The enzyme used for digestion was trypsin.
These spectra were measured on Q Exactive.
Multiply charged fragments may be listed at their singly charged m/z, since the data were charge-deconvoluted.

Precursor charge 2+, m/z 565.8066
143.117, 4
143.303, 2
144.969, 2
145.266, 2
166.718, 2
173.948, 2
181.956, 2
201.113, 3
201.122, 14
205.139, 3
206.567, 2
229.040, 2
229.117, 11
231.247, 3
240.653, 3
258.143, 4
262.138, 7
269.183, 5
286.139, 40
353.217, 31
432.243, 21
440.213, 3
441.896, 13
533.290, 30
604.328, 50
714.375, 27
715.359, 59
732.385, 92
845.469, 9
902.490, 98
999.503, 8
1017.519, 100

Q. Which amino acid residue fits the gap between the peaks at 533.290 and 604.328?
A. Observed difference: 71.038. Matching residue: alanine (A). Residue mass: 71.037.

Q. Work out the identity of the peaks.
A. 262.138 (y2 +DK) | 432.243 (y4 +GL) | 533.290 (y5 +T) | 604.328 (y6 +A) | 732.385 (y7 +Q) | 845.469 (y8 +I) | 902.490 (y9 +G) | 1017.519 (y10 +D) | 229.117 (b2 +ID) | 286.139 (b3 +G) | 714.375 (y7-H2O) | 715.359 (y7-NH3) | 999.503 (y10-H2O) | 201.122 (a2) | 258.143 (a3)

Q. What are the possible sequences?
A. IDGIQATGLDK
Confidence: secure, 99%

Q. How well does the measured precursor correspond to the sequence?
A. Expected m/z 565.8062; deviation +0.7 ppm.

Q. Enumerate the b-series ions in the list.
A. b2 and b3.

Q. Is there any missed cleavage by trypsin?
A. None.

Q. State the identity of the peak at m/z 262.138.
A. The peak at m/z 262.138 comes from y2, that is, the last 2 residues (DK), charge 1+.